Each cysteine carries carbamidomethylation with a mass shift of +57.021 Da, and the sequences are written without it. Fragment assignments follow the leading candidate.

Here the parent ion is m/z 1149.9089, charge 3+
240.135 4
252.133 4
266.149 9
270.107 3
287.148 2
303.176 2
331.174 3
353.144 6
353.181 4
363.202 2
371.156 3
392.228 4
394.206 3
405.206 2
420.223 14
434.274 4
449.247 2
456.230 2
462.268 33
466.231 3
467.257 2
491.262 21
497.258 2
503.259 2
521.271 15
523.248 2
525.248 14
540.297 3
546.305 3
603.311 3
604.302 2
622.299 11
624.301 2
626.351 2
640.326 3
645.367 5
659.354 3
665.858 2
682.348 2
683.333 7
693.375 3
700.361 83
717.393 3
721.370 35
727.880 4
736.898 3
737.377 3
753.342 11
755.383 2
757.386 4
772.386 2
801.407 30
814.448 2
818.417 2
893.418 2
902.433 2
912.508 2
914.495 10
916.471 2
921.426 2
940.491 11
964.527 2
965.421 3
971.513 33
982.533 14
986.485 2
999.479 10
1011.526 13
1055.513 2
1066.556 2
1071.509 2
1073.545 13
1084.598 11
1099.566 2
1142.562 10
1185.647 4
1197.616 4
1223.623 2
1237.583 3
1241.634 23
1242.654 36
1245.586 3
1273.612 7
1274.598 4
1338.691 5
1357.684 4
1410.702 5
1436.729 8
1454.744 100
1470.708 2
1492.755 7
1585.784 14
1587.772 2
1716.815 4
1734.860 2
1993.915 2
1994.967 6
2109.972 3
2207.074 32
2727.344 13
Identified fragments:
405.206  y3 +TER
603.311  y5 +PT
700.361  y6 +P
801.407  y7 +T
914.495  y8 +L
971.513  y9 +G
1084.598  y10 +L
1185.647  y11 +T
1242.654  y12 +G
1357.684  y13 +D
1454.744  y14 +P
727.880  y14^2+
1585.784  y15 +M
1716.815  y16 +M
1055.513  y21^2+
2207.074  y22 +P
2727.344  y28
525.248  b6
622.299  b7 +P
721.370  b8 +V
818.417  b9 +P
1073.545  b12 +PGT
1241.634  b14 +PA
1338.691  b15 +P
1492.755  b17 +PG
682.348  y6-H2O
683.333  y6-NH3
1436.729  y14-H2O
921.426  y18-NH3^2+
1994.967  y20-H2O
1223.623  b14-H2O
693.375  a8
240.135  PAA internal
252.133  PPG internal
266.149  PPA internal
270.107  PDG internal
353.181  PPGT internal
363.202  PPAP internal
371.156  PDGT internal
394.206  PGPAA internal
420.223  PAPPG internal
462.268  PPAPV internal
491.262  PPGPAA internal
521.271  PPGTPA internal
Interpretation: GAMPPAPVPPGTPAPPGPAAMMPDGTLGLTPPTTER [0.99]
Chemical formula: C152H243N39O46S3
Precursor mass error: +0.4 ppm
Observed mass: 3446.705 Da
Order not fixed by the main ion series: G1-A6, P10-T12, P13-A14, P16-G17, P18-A20, P32-T33, T34-R36

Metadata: Sample organism: Rattus norvegicus. Recorded for this sample: material: bone marrow mesenchymal stem cells (lysate); pull-down: anti-IPO7 antibody; extract: immunoprecipitate. The digesting enzyme was trypsin. Acquisition instrument: Q Exactive. Charge deconvolution was applied to those fragments whose charge was readable.